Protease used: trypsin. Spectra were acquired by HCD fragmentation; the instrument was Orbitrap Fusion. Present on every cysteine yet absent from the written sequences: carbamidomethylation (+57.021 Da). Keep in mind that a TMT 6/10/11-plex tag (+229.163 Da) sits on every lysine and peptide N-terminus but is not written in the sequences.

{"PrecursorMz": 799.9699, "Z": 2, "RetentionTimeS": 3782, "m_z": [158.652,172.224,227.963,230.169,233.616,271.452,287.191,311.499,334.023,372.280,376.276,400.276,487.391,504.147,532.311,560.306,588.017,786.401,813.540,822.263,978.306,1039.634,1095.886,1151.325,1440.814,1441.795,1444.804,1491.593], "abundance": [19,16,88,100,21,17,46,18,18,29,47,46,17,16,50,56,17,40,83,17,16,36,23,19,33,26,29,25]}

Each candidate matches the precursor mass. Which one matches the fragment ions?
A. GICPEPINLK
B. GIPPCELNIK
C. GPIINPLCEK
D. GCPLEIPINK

A, namely GICPEPINLK. b and y ions matched: 7 for A, 3 for B, 2 for C and 4 for D.

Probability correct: 99%
Annotation: {"whole tag": 230.17, "b1": 287.19, "a2": 372.28, "y1": 376.28, "b2": 400.28, "a3": 532.31, "b3": 560.31, "b5": 786.40, "y5": 813.54, "y7": 1039.63}